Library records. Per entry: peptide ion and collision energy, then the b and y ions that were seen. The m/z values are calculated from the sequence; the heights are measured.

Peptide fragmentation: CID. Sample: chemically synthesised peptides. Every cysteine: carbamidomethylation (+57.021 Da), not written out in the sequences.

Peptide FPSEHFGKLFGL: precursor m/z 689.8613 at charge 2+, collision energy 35
245.128: 6 b2, 332.160: 2 b3, 336.192: 13 y3, 373.169: 1 b6^2, 391.234: 2 y7^2, 449.276: 8 y4,
459.763: 15 y8^2, 461.203: 9 b4, 465.727: 6 b8^2, 522.269: 30 b9^2, 524.285: 7 y9^2, 567.801: 43 y10^2,
577.371: 7 y5, 595.803: 100 b10^2, 598.262: 24 b5, 616.327: 55 y11^2, 624.314: 81 b11^2, 634.392: 33 y6,
745.330: 23 b6, 781.461: 29 y7, 802.352: 5 b7, 918.520: 27 y8, 930.447: 21 b8, 1043.531: 22 b9,
1047.562: 7 y9, 1134.594: 16 y10, 1190.599: 4 b10, 1231.647: 1 y11, 1247.621: 2 b11

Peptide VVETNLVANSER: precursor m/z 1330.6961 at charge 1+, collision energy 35
391.194: 1 y3, 429.234: 1 b4, 505.237: 2 y4, 543.277: 1 b5, 576.274: 4 y5, 656.361: 8 b6,
675.342: 5 y6, 755.430: 4 b7, 788.426: 8 y7, 826.467: 4 b8, 902.469: 6 y8, 940.510: 2 b9,
1003.517: 100 y9, 1027.542: 2 b10, 1132.559: 4 y10, 1156.584: 2 b11, 1231.628: 2 y11

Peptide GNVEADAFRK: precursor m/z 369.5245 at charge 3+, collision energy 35
147.113: 1 y1, 152.111: 1 y2^2, 172.072: 23 b2, 225.645: 1 y3^2, 261.163: 9 y4^2, 271.140: 12 b3,
303.214: 1 y2, 318.677: 5 y5^2, 354.195: 100 y6^2, 400.183: 1 b4, 418.717: 68 y7^2, 450.282: 1 y3,
468.251: 93 y8^2, 471.220: 1 b5, 480.730: 2 b9^2, 521.319: 1 y4, 525.272: 1 y9^2, 586.247: 1 b6,
636.346: 1 y5, 657.284: 1 b7, 707.383: 1 y6

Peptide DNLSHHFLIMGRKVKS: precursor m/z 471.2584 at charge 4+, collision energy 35
167.110: 2 y3^2, 206.475: 1 y5^3, 225.482: 10 y6^3, 230.077: 48 b2, 231.158: 6 y4^2, 234.145: 2 y2,
235.442: 2 b6^3, 269.162: 2 y7^3, 284.130: 1 b5^2, 284.465: 1 b7^3, 309.208: 3 y5^2, 322.159: 2 b8^3,
333.213: 1 y3, 337.719: 5 y6^2, 343.161: 9 b3, 344.551: 10 y9^3, 352.659: 5 b6^2, 359.854: 1 b9^3,
393.574: 16 y10^3, 403.239: 18 y7^2, 403.534: 18 b10^3, 422.541: 3 b11^3, 426.193: 19 b7^2, 430.193: 16 b4,
439.260: 27 y11^3, 459.781: 67 y8^2, 461.308: 6 y4, 474.575: 1 b12^3, 482.735: 6 b8^2, 513.957: 77 y13^3,
516.323: 29 y9^2, 517.273: 76 b13^3, 539.277: 7 b9^2, 550.296: 7 b14^3, 551.652: 100 y14^3, 567.252: 4 b5,
589.666: 39 y15^3, 589.858: 39 y10^2, 604.798: 6 b10^2, 617.409: 3 y5, 633.308: 3 b11^2, 658.387: 52 y11^2,
674.431: 4 y6, 704.311: 9 b6, 711.359: 2 b12^2, 726.916: 8 y12^2, 770.432: 3 y13^2, 775.406: 7 b13^2,
805.471: 2 y7, 824.941: 1 b14^2, 851.379: 1 b7, 883.996: 1 y15^2, 918.555: 1 y8, 964.464: 1 b8,
1031.639: 1 y9

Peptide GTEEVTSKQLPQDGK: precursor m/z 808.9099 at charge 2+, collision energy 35
288.119: 1 b3, 319.161: 9 y3, 393.211: 1 y7^2, 417.162: 6 b4, 447.220: 2 y4, 457.259: 3 y8^2,
516.230: 3 b5, 537.277: 1 b10^2, 544.273: 100 y5, 551.299: 2 y10^2, 600.833: 10 y11^2, 617.278: 6 b6,
649.833: 1 b12^2, 657.357: 27 y6, 665.354: 15 y12^2, 704.310: 7 b7, 707.346: 1 b13^2, 729.875: 10 y13^2,
735.857: 2 b14^2, 780.399: 2 y14^2, 785.415: 15 y7, 832.405: 5 b8, 913.510: 16 y8, 960.463: 20 b9,
1000.542: 25 y9, 1073.547: 87 b10, 1101.590: 49 y10, 1170.600: 2 b11, 1200.658: 7 y11, 1298.659: 7 b12,
1329.701: 2 y12, 1413.686: 38 b13, 1458.743: 1 y13, 1470.707: 2 b14

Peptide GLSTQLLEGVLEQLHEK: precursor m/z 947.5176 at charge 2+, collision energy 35
276.155: 2 y2, 359.193: 1 b4, 413.214: 16 y3, 487.251: 4 b5, 498.280: 2 y8^2, 526.298: 12 y4,
591.312: 1 y10^2, 600.335: 8 b6, 647.854: 1 y11^2, 654.357: 21 y5, 704.396: 1 y12^2, 713.419: 9 b7,
768.425: 8 y13^2, 783.400: 38 y6, 818.949: 10 y14^2, 842.462: 13 b8, 862.465: 19 y15^2, 874.465: 4 b16^2,
896.484: 60 y7, 899.483: 6 b9, 919.007: 2 y16^2, 995.552: 16 y8, 998.552: 16 b10, 1052.573: 100 y9,
1111.636: 9 b11, 1181.616: 70 y10, 1240.678: 8 b12, 1294.700: 58 y11, 1368.737: 7 b13, 1407.784: 24 y12,
1481.821: 10 b14, 1535.843: 3 y13, 1618.880: 11 b15, 1636.891: 1 y14, 1747.922: 3 b16

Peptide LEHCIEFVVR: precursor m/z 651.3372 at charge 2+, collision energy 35
243.134: 1 b2, 274.187: 2 y2, 325.187: 1 y5^2, 327.157: 1 b5^2, 373.256: 2 y3, 380.193: 7 b3,
461.744: 1 y7^2, 465.213: 1 b7^2, 520.324: 9 y4, 530.274: 100 y8^2, 540.224: 5 b4, 594.795: 4 y9^2,
762.451: 15 y6, 782.350: 4 b6, 922.482: 26 y7, 929.419: 2 b7, 1028.487: 3 b8, 1059.540: 6 y8,
1127.555: 3 b9, 1188.583: 1 y9

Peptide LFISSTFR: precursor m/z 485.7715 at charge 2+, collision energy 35
175.119: 1 y1, 255.637: 1 y4^2, 261.160: 51 b2, 299.153: 1 y5^2, 322.187: 2 y2, 355.695: 4 y6^2,
374.244: 13 b3, 423.235: 5 y3, 429.229: 2 y7^2, 461.276: 5 b4, 510.267: 12 y4, 548.308: 1 b5,
597.299: 50 y5, 649.356: 1 b6, 710.383: 100 y6, 796.424: 1 b7, 857.452: 4 y7

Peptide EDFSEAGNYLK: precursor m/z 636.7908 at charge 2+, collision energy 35
245.077: 5 b2, 260.197: 7 y2, 333.184: 1 y6^2, 392.145: 4 b3, 397.706: 1 y7^2, 423.260: 14 y3,
441.222: 3 y8^2, 479.177: 3 b4, 514.756: 16 y9^2, 537.303: 9 y4, 572.269: 28 y10^2, 594.325: 80 y5,
608.220: 10 b5, 665.362: 100 y6, 679.257: 9 b6, 736.278: 2 b7, 794.404: 31 y7, 850.321: 2 b8,
881.436: 39 y8, 1013.385: 3 b9, 1028.505: 16 y9, 1126.469: 7 b10, 1143.532: 1 y10

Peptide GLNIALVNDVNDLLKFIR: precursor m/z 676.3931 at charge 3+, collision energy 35
218.139: 1 y3^2, 285.156: 9 b3, 288.203: 1 y2, 395.271: 2 y6^2, 398.240: 14 b4, 435.271: 4 y3,
469.277: 9 b5, 509.806: 7 y8^2, 559.340: 9 y9^2, 563.366: 11 y4, 582.361: 20 b6, 681.429: 1 b7,
723.409: 72 y12^2, 779.951: 64 y13^2, 789.535: 1 y6, 795.472: 1 b8, 815.470: 100 y14^2, 870.488: 2 b16^2,
929.033: 30 y16^2, 1009.568: 1 b10, 1018.604: 3 y8, 1117.673: 1 y9, 1123.611: 1 b11, 1351.722: 1 b13,
1464.806: 2 b14